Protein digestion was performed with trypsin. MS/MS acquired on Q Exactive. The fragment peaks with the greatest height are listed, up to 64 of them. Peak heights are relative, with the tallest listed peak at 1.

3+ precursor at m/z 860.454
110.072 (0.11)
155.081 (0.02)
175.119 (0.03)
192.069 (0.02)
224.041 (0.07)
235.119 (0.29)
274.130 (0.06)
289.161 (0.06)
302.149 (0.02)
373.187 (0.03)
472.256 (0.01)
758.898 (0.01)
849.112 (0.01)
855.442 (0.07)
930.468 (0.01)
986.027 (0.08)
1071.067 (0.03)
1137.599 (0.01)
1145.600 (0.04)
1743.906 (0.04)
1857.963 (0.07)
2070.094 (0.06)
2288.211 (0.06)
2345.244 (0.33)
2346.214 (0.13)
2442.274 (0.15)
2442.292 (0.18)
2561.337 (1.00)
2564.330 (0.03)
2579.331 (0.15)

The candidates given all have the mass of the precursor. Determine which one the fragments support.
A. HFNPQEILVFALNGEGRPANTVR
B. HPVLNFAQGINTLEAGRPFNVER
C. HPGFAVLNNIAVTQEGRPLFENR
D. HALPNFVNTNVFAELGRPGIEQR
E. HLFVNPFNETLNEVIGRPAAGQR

The peptide is HPGFAVLNNIAVTQEGRPLFENR (C).

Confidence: very strong
Annotated peaks:
- Imm-H, 110.07
- PG internal, 155.08
- y1, 175.12
- b2, 235.12
- b3-H2O, 274.13
- y2, 289.16
- PGF internal, 302.15
- PGFA internal, 373.19
- PGFAV internal, 472.26
- y13^2, 758.90
- y17^2, 986.03
- y19^2, 1071.07
- b21-NH3^2, 1137.60
- y15, 1743.91
- y16, 1857.96
- y18, 2070.09
- y20, 2288.21
- y21, 2345.24
- y22, 2442.29